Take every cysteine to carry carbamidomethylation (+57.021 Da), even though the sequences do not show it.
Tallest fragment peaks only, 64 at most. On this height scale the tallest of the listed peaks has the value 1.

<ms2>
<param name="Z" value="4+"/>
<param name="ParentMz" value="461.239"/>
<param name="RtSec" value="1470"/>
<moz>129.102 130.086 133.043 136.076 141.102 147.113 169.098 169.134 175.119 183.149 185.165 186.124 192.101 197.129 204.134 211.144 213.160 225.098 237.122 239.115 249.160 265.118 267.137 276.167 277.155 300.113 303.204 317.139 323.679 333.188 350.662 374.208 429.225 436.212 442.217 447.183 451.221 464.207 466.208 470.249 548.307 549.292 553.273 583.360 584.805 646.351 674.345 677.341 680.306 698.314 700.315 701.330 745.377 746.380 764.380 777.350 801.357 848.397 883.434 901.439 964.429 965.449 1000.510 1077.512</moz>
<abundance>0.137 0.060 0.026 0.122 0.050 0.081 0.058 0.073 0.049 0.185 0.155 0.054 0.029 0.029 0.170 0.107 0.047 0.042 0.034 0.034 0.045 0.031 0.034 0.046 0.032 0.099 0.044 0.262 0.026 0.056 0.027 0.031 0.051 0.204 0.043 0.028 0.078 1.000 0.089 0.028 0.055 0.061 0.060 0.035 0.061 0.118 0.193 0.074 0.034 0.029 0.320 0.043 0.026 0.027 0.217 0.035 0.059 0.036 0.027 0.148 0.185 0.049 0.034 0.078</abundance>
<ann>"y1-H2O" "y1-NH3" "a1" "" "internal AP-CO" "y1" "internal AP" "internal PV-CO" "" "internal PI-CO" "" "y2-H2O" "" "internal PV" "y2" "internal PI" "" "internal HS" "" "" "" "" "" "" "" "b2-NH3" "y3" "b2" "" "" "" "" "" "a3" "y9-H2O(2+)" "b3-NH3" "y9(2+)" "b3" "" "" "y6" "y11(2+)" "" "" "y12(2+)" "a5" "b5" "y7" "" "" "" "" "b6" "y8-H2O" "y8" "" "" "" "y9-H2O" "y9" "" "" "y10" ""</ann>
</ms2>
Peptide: CRFPIAPVHSEGSTVGK (confident)
Theoretical neutral mass: 1840.9254 Da
Share of listed intensity explained: 67%
Cleavages seen: 12 of 16
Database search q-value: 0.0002
Protein match: Uncharacterized protein (RRG08_017887, A0AAE0XQD7)
Location: 542-558
Species: Elysia crispata
Stretches of unproven order: C1-R2, P4-I5, G12-T14

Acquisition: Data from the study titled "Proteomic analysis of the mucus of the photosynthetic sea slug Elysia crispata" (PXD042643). Taxonomy: Elysia crispata. Conditions of this sample: material: mucus; time: adult. For digestion, trypsin was used. Fragment spectra were generated by HCD and measured on Q Exactive.